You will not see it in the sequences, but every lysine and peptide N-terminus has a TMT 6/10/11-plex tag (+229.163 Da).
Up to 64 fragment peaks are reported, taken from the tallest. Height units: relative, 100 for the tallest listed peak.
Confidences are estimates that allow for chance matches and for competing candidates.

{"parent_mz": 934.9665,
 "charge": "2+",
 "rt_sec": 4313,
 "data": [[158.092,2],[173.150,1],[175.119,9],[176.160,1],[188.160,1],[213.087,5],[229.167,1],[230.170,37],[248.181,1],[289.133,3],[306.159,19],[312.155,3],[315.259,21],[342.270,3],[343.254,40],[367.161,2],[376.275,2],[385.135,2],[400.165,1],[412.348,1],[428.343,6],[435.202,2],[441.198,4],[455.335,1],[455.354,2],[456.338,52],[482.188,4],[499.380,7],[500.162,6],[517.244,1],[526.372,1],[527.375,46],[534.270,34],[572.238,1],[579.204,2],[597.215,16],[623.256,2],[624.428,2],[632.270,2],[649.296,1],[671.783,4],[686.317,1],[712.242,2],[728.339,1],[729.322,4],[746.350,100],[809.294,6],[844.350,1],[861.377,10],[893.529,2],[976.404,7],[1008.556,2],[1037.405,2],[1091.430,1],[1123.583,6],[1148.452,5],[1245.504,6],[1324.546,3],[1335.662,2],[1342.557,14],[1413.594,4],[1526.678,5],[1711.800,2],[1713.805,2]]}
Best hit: ILAPPGDDDPDVEMR (confidence 0.99)
Mods: only the fixed ones
Explained intensity: 94%
Protein match: GH09980p (pot, Q9VYS2)
Protein positions: 733-747
Observed mass: 1867.918 Da
Order not fixed by the main ion series: none
Ion assignments: [(175.119, "y1"), (306.159, "y2"), (435.202, "y3"), (534.270, "y4"), (649.296, "y5"), (746.350, "y6"), (861.377, "y7"), (976.404, "y8"), (1091.430, "y9"), (1148.452, "y10"), (1245.504, "y11"), (623.256, "y11++"), (1342.557, "y12"), (671.783, "y12++"), (1413.594, "y13"), (1526.678, "y14"), (343.254, "b1"), (456.338, "b2"), (527.375, "b3"), (624.428, "b4"), (893.529, "b7"), (1008.556, "b8"), (1123.583, "b9"), (1335.662, "b11"), (158.092, "y1-NH3"), (289.133, "y2-NH3"), (517.244, "y4-NH3"), (632.270, "y5-NH3"), (728.339, "y6-H2O"), (729.322, "y6-NH3"), (844.350, "y7-NH3"), (1324.546, "y12-H2O"), (315.259, "a1"), (428.343, "a2"), (499.380, "a3"), (213.087, "DP internal"), (312.155, "PDV internal"), (367.161, "PPGD internal"), (385.135, "PGDD internal"), (441.198, "PDVE internal"), (482.188, "PPGDD internal"), (500.162, "PGDDD internal"), (572.238, "PDVEM internal"), (597.215, "PPGDDD internal"), (230.170, "cleaved tag")]

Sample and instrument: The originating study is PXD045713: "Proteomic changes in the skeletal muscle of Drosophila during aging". Organism(s): Drosophila melanogaster. Recorded for this sample: run type: fraction series; strain: w1118; material: thorax (skeletal muscle), male; mixed conditions: age 1 week and 8 weeks; fraction: 12. Proteins were cut into peptides with trypsin. Spectra were recorded on Orbitrap Fusion using HCD fragmentation.